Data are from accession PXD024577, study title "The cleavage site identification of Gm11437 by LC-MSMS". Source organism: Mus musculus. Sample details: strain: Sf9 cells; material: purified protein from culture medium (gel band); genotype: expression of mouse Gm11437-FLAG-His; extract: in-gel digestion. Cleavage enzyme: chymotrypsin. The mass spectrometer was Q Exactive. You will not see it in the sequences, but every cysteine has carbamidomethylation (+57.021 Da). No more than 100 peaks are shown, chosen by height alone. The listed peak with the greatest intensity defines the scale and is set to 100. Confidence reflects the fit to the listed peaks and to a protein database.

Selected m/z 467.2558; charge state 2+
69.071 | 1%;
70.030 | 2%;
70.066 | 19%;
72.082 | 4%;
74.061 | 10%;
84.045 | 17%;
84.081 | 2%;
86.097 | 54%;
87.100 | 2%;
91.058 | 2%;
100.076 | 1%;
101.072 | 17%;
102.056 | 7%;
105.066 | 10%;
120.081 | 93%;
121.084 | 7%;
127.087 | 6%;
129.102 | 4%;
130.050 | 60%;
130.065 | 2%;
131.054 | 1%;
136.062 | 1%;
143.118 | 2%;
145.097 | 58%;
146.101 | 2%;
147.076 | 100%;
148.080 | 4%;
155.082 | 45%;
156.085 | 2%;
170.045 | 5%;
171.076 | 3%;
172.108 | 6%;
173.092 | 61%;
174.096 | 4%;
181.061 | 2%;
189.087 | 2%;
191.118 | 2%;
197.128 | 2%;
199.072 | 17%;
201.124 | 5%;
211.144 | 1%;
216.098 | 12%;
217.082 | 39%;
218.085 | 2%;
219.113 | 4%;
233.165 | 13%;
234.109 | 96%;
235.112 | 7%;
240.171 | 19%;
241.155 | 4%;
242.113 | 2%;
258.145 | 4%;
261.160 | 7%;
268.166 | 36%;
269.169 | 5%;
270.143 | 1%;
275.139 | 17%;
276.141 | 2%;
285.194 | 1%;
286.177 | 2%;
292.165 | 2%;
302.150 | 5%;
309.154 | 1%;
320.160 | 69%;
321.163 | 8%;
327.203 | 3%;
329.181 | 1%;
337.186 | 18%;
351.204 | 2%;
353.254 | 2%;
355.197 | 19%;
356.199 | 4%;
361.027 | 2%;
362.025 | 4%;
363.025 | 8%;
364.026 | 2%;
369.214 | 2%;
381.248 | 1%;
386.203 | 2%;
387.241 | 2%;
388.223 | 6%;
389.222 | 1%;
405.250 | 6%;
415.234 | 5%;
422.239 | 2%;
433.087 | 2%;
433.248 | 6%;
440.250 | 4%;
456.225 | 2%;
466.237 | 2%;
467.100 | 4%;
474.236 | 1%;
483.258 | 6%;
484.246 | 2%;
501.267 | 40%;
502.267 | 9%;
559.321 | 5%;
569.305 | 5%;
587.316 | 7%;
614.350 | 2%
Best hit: TAFLPGISQ - secure
Modified residues: none
Theoretical neutral mass: 932.4967 Da
Precursor error: +0.3 ppm
Matched intensity: 83%
Protein match: Uncharacterized protein C17orf78 homolog (Gm11437, Q5QR91)
Location: 131-139
Measured neutral mass: 932.497 Da
Peptide ends: one end was not made by the enzyme
Peak identities: imm(P) at 70.07, a1+ at 74.06, imm(Q-NH3) at 84.05, imm(L/I) at 86.10, imm(L/I) 13C at 87.10, imm(Q) at 101.07, imm(F) at 120.08, imm(F) 13C at 121.08, y1-NH3+ at 130.05, y1-NH3+ 13C at 131.05, a2+ at 145.10, a2+ 13C at 146.10, y1+ at 147.08, y1+ 13C at 148.08, b2-H2O+ at 155.08, b2-H2O+ 13C at 156.09, b2+ at 173.09, b2+ 13C at 174.10, internal-AF-CO at 191.12, internal-IS at 201.12, internal-LP at 211.14, y2-H2O+ at 216.10, y2-NH3+ at 217.08, y2-NH3+ 13C at 218.09, internal-AF at 219.11, internal-FL-CO at 233.17, y2+ at 234.11, y2+ 13C at 235.11, internal-GIS at 258.15, internal-FL at 261.16, internal-LPG at 268.17, internal-LPG 13C at 269.17, a3+ at 292.17, b3-H2O+ at 302.15, b3+ at 320.16, b3+ 13C at 321.16, y3-H2O+ at 329.18, internal-PGIS at 355.20, internal-PGIS 13C at 356.20, internal-LPGI at 381.25, y4-H2O+ at 386.20, a4+ at 405.25, b4-H2O+ at 415.23, b4+ at 433.25, y5-H2O+ at 483.26, y5+ at 501.27, y5+ 13C at 502.27, a6+ at 559.32, b6-H2O+ at 569.31, b6+ at 587.32, y6+ at 614.35